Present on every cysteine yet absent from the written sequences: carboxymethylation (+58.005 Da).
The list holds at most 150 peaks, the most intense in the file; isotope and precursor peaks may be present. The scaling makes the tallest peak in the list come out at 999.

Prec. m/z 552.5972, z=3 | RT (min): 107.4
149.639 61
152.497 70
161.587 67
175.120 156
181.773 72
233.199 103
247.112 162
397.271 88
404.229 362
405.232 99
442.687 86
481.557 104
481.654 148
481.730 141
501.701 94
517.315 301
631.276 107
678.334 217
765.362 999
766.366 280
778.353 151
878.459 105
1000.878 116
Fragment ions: y6 at 765.362, y3 at 404.229, y4 at 517.315, y6 isotope at 766.366, y5 at 678.334, a2 at 247.112, y1 at 175.120, b6 at 778.353, b5 at 631.276, y7 at 878.459, y3 isotope at 405.232
Possible sequences:
1. LCLQDFISCITQR 0.99
Theoretical neutral mass: 1654.7695 Da | Error: +0.2 ppm | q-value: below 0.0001

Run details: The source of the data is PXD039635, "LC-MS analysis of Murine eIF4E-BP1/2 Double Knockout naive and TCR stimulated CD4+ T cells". Species of origin: Mus musculus. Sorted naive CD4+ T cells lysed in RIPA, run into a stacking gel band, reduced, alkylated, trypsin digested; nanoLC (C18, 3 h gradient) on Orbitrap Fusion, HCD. Sample conditions: material: CD4+ T cells. enzyme=trypsin. MS instrument: Orbitrap Fusion.